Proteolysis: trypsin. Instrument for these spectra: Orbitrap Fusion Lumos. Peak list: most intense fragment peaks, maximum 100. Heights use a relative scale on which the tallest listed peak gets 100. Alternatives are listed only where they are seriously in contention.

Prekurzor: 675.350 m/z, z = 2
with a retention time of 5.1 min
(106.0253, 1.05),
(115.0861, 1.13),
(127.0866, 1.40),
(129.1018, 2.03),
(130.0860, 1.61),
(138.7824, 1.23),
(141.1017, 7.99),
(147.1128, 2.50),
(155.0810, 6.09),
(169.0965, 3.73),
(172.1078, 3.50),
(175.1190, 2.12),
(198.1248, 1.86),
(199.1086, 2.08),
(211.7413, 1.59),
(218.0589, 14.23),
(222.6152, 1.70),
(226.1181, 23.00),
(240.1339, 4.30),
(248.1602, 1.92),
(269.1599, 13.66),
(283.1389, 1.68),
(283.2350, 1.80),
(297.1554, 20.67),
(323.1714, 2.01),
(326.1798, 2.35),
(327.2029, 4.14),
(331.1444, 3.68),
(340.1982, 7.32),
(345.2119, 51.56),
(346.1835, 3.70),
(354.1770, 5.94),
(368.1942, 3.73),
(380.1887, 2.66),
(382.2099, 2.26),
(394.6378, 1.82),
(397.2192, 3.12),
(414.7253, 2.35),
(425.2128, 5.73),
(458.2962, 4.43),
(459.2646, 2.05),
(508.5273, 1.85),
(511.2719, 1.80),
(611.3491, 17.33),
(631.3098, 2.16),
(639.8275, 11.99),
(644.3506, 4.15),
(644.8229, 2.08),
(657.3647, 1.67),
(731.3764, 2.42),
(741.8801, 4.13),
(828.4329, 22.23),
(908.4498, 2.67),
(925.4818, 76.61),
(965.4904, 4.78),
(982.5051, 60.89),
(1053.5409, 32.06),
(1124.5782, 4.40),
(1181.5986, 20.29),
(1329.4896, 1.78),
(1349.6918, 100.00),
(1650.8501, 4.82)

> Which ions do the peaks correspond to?
175.1190 [y1], 346.1835 [y3], 459.2646 [y4], 644.3506 [y6], 731.3764 [y7], 828.4329 [y8], 925.4818 [y9], 982.5051 [y10], 1053.5409 [y11], 1124.5782 [y12], 1181.5986 [y13], 639.8275 [y14 2+], 169.0965 [b2], 226.1181 [b3], 297.1554 [b4], 368.1942 [b5], 425.2128 [b6], 908.4498 [y9-NH3], 631.3098 [y14-NH3 2+], 141.1017 [a2], 198.1248 [a3], 269.1599 [a4], 340.1982 [a5], 397.2192 [a6], 1349.6918 [parent], 127.0866 [internal-PG-CO], 155.0810 [internal-PG], 323.1714 [internal-AGPP], 354.1770 [internal-PGAAG]

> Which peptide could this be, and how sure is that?
APGAAGPPSGQIGNR
Match confidence: 99%
Alternatives: none